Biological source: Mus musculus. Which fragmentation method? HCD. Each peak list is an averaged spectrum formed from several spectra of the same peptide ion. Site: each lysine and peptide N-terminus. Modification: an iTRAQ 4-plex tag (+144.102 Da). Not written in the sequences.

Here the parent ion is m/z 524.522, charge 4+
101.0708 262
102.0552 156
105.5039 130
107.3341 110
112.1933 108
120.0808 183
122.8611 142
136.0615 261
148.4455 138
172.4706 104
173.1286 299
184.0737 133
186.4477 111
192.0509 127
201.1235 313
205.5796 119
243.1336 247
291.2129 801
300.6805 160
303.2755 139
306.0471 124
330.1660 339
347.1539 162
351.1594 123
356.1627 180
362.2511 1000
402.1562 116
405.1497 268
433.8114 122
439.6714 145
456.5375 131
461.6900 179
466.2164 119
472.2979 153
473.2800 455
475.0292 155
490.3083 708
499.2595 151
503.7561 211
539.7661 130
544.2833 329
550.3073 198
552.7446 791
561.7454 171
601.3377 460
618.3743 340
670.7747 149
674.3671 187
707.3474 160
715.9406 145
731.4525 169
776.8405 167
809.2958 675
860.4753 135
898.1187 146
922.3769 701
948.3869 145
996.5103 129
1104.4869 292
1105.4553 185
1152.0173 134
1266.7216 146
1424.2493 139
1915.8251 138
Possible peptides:
#1 HSS(ph)TGDLLSIELQQAK (prob. 45%)
#2 HS(ph)STGDLLSIELQQAK (prob. 30%)
#3 HSST(ph)GDLLSIELQQAK (prob. 20%)
Protein's organism: Mus musculus
Peak identities (first sequence): 101.0708 [imm(Q)], 102.0552 [imm(E)], 173.1286 [int. LS-CO], 201.1235 [int. LS], 243.1336 [int. IE], 291.2129 [y1], 330.1660 [int. SIE], 356.1627 [b6-H3PO4++], 362.2511 [y2], 405.1497 [b6++], 461.6900 [b7++], 472.2979 [y3-H2O], 473.2800 [y3-NH3], 490.3083 [y3], 552.7446 [b9-H2O++], 561.7454 [b9++], 601.3377 [y4-NH3], 618.3743 [y4], 731.4525 [y5], 809.2958 [b6], 860.4753 [y6], 922.3769 [b7], 1104.4869 [b9-H2O]